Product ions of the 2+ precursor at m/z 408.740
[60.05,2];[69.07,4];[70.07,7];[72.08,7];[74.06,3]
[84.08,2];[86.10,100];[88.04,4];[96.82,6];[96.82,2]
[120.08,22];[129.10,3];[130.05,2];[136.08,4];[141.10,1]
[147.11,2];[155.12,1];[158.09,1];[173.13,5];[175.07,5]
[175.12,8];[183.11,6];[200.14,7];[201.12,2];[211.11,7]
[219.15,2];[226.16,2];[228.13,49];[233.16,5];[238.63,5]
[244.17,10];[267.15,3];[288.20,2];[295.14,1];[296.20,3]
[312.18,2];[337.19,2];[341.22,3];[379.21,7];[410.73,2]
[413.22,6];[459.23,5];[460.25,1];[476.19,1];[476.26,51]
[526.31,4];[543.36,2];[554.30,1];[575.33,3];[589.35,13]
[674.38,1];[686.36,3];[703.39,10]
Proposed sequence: INLPGFR 0.98
Theoretical neutral mass: 815.4654 Da
Bond coverage: 5 of 6
Fragment matches:
70.07  immonium P
86.10  immonium L/I
120.08  immonium F
158.09  y1-NH3+
175.12  y1+
200.14  a2+
211.11  b2-NH3+
228.13  b2+
238.63  y4++
341.22  b3+
379.21  y3+
459.23  y4-NH3+
476.26  y4+
589.35  y5+
686.36  y6-NH3+
703.39  y6+

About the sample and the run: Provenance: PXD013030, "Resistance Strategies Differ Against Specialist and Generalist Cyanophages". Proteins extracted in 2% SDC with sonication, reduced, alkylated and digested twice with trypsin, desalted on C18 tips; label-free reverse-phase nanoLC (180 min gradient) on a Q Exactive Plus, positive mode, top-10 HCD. Conditions of this sample: organism: Synechococcus; treatment: uninfected. The peptides result from digestion with trypsin. Ions fragmented via HCD.